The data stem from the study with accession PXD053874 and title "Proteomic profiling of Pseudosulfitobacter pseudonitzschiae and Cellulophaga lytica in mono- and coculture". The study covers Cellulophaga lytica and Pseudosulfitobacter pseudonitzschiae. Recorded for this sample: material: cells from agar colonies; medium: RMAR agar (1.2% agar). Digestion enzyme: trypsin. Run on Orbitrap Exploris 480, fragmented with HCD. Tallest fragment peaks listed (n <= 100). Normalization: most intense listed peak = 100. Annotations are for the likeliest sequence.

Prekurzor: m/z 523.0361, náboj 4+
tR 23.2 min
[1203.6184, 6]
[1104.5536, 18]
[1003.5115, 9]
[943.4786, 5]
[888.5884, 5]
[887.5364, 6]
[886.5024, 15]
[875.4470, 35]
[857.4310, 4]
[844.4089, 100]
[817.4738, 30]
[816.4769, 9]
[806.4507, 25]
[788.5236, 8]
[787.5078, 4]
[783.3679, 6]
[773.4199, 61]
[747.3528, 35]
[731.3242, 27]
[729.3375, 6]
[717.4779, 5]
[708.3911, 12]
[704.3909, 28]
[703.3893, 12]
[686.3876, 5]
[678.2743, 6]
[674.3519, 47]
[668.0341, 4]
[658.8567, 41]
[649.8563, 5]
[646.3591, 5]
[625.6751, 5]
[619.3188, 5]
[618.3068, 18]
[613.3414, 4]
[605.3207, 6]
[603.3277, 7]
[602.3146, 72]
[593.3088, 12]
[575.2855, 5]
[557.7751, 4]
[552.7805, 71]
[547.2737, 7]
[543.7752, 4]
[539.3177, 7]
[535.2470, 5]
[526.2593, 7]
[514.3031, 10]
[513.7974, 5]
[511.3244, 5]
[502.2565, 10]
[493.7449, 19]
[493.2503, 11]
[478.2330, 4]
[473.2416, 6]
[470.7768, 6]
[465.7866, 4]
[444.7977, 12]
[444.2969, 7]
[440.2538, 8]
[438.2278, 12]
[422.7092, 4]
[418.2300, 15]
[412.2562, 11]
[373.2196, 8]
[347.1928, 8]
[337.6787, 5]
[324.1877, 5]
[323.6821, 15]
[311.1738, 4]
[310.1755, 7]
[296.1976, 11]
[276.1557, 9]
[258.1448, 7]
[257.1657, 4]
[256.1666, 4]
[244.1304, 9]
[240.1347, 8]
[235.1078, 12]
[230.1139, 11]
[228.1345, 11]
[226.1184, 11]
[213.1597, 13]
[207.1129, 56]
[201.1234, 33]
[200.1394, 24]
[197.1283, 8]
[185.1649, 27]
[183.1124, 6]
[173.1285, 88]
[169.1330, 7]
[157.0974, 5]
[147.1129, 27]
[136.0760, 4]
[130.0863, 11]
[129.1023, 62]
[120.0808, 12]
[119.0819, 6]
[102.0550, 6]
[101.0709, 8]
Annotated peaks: 101.0709 -> imm. Q, 102.0550 -> imm. E, 120.0808 -> imm. F, 129.1023 -> y1-H2O, 130.0863 -> y1-NH3, 147.1129 -> y1, 169.1330 -> int. PV-CO, 173.1285 -> int. VT-CO, 183.1124 -> int. VT-H2O, 185.1649 -> int. VI-CO, 197.1283 -> int. PV, 201.1234 -> int. VT, 207.1129 -> a2, 213.1597 -> int. VI, 230.1139 -> int. TQ, 235.1078 -> b2, 244.1304 -> int. DK, 258.1448 -> y2-H2O, 276.1557 -> y2, 296.1976 -> int. PVV, 337.6787 -> b6²⁺, 347.1928 -> y3, 418.2300 -> y4, 438.2278 -> y8²⁺, 440.2538 -> int. DKPV, 478.2330 -> b4, 493.2503 -> y9-H2O²⁺, 493.7449 -> y9-NH3²⁺, 502.2565 -> y9²⁺, 543.7752 -> y10-H2O²⁺, 547.2737 -> y5, 552.7805 -> y10²⁺, 575.2855 -> b5, 593.3088 -> y11-H2O²⁺, 602.3146 -> y11²⁺, 618.3068 -> y6, 646.3591 -> a6, 649.8563 -> y12-H2O²⁺, 658.8567 -> y12²⁺, 668.0341 -> y18³⁺, 674.3519 -> b6, 708.3911 -> y13²⁺, 729.3375 -> y7-H2O, 747.3528 -> y7, 773.4199 -> b7, 806.4507 -> y15²⁺, 857.4310 -> y8-H2O, 875.4470 -> y8, 886.5024 -> b8, 1003.5115 -> y9, 1104.5536 -> y10, 1203.6184 -> y11
Top candidate: SFDKPVVIVTQKEAEAAEK
Estimated confidence: 0.99
Calculated mass: 2088.1103 Da | Error: +2.4 ppm | Intensity explained: 68% | Source protein: Putative aminopeptidase (Celly_0601, F0RAP3) | Taxon: Cellulophaga lytica | Precursor neutral mass: 2088.115 Da | Order not shown by the fragments: D3-K4